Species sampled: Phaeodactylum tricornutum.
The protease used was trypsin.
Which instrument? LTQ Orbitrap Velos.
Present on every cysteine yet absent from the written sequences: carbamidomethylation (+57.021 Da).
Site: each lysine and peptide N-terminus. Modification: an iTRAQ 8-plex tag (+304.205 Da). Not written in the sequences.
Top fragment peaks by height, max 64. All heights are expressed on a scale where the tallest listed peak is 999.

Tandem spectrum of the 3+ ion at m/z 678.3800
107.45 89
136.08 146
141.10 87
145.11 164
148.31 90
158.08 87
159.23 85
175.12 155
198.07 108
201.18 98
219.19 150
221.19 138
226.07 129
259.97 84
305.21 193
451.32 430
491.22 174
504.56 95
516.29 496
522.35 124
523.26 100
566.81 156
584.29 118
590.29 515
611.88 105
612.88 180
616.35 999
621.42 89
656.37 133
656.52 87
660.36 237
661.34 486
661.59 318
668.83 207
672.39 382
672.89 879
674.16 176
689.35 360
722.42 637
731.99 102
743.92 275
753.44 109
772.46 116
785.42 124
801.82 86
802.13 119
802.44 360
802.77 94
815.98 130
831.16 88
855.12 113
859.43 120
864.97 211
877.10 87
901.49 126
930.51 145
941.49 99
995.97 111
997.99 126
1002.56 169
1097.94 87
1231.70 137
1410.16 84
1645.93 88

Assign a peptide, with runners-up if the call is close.
LRENVDTVIVVSNDR
Conf.: very strong, 99%
Also possible: none found

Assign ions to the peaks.
175.12,y1
305.21,tag ion
491.22,y4
516.29,b6++
566.81,b7++
590.29,y5
616.35,b8++
672.39,precursor-H2O+++
672.89,b9++
689.35,y6
722.42,b10++
785.42,y7-NH3
802.44,y7
1002.56,y9
1231.70,b8

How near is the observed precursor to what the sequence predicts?
From the calculated m/z, 678.3813, an error of -1.9 ppm follows.

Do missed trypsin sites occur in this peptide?
Yes: after R2 (1 in all).

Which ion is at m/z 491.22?
The ion y4 gives the peak at m/z 491.22; it corresponds to the last 4 residues (SNDR), charge 1+.